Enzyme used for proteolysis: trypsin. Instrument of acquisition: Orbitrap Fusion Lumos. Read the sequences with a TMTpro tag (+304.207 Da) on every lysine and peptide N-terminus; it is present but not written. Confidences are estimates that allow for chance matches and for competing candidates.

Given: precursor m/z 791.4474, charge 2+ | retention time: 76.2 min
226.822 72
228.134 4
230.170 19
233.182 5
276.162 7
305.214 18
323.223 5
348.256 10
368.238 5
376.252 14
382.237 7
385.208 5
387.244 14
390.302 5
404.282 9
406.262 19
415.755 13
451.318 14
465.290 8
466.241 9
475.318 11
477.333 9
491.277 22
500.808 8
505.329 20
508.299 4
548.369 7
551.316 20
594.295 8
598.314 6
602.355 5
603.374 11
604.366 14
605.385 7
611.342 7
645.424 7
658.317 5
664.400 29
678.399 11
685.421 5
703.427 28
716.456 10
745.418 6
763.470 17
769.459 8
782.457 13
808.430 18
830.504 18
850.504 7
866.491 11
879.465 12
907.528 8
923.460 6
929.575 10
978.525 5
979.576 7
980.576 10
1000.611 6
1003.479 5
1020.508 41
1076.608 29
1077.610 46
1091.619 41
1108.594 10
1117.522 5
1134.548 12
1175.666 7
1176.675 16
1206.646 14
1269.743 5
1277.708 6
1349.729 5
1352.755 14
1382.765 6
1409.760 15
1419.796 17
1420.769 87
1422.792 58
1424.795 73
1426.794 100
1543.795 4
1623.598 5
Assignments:
y8: 879.465
y9: 978.525
y10: 1091.619
y11: 1206.646
b1: 376.252
b2: 491.277
b3: 604.366
b4: 703.427
b5: 850.504
b6: 907.528
b8: 1108.594
b4-H2O: 685.421
a1: 348.256
intact tag: 305.214
Assignment: ADLVFGSNSVLR, probability 99%
Modifications: only the fixed ones; Mass error: -2.8 ppm; Explained intensity: 16%; Residues the ladder does not order: S7-N8, S9-R12